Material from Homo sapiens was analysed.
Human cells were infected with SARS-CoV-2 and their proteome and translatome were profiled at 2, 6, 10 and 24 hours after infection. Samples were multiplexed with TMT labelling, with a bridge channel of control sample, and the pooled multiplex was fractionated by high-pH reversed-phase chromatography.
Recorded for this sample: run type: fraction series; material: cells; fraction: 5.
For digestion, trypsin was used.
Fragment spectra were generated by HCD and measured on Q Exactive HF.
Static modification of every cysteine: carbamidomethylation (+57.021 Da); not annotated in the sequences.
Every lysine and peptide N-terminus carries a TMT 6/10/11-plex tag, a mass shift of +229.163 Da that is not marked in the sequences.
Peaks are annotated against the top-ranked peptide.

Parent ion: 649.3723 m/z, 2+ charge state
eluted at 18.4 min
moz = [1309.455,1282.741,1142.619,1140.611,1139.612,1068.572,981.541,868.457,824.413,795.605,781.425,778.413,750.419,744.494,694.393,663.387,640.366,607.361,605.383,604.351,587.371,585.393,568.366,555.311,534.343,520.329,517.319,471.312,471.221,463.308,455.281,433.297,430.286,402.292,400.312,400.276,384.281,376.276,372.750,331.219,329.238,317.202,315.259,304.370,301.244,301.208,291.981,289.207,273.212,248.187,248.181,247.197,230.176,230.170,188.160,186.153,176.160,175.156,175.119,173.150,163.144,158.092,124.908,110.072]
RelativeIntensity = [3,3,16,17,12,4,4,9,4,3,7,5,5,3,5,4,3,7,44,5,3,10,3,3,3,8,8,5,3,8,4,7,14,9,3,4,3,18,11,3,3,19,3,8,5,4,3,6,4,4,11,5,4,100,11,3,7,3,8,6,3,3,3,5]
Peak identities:
* 376.276 = y1 +K
* 433.297 = y2 +G
* 520.329 = y3 +S
* 607.361 = y4 +S
* 694.393 = y5 +S
* 781.425 = y6 +S
* 868.457 = y7 +S
* 981.541 = y8 +L
* 317.202 = b1 +S
* 430.286 = b2 +L
* 517.319 = b3 +S
* 604.351 = b4 +S
* 778.413 = b6 +SS
* 289.207 = a1
* 402.292 = a2
* 750.419 = a6
* 640.366 = p-H2O++
* 230.170 = intact tag
Likeliest peptide: SLSSSSSGK, 99%
Elemental formula: C48[13C]8H98N12[15N]2O20 | Calculated mass: 1296.7291 Da | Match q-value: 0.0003 | Protein match: Isoform 2 of Coiled-coil domain-containing protein 50 (CCDC50, Q8IVM0-2)